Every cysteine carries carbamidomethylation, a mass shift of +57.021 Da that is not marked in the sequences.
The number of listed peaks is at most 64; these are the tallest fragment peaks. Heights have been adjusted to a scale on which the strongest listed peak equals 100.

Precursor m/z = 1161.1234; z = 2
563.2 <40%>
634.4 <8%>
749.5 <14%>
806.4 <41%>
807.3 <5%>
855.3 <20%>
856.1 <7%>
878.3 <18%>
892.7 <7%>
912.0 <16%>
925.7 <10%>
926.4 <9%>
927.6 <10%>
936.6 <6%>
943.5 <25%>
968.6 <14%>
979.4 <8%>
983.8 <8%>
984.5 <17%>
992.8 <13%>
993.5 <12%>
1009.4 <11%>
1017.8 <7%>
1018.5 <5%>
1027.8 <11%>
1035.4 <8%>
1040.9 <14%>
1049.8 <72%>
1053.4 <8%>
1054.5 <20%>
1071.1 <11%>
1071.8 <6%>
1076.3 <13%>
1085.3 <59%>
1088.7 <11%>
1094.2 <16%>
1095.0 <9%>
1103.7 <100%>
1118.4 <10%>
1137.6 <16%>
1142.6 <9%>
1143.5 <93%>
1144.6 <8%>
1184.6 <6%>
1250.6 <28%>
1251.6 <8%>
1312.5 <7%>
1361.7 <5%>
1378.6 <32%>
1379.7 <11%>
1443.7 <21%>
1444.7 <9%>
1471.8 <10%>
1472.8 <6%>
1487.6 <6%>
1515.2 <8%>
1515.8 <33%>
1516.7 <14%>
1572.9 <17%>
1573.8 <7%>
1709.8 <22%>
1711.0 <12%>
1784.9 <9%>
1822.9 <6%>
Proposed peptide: DGNVLLHEMQIQHPTASLIAK(+6)
Match probability: 0.65
Also possible: DGNVLLHEMQIQHPTASIIAK(+6) (confidence 0.35)
Matched peaks for the leading candidate:
b7 749.5
y8 806.4
y8 iso1 807.3
y15(2+) 855.3
b8 878.3
y16(2+) 912.0
y9-18 925.7
b17(2+) 936.6
y9 943.5
y17(2+) 968.6
b9 1009.4
b19(2+) 1049.8
y10-18 1053.4
y10-17 1054.5
y10 1071.8
b20(2+) 1085.3
y20(2+) 1103.7
b10 1137.6
y11 1184.6
b11 1250.6
b11 iso1 1251.6
b12-17 1361.7
b12 1378.6
b12 iso1 1379.7
y13 1443.7
y13 iso1 1444.7
a13 1487.6
b13 1515.8
b13 iso1 1516.7
y14 1572.9
y14 iso1 1573.8
y15 1709.8
b16 1784.9
y16 1822.9

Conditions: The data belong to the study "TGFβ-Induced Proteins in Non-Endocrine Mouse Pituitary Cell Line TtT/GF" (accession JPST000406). Sample: Mus musculus. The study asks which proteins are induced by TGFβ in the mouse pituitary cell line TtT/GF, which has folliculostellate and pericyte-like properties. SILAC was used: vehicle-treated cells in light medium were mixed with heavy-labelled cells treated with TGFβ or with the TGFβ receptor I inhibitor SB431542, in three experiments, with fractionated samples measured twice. Conditions of this sample: strain: TtT/GF; material: cultured cells; silac mix: vehicle (light) and TGFβ (heavy); fraction: fraction 12. The sample was digested using trypsin. The instrument was LTQ Orbitrap. Fragment masses are of low resolution, good to about 0.5 m/z.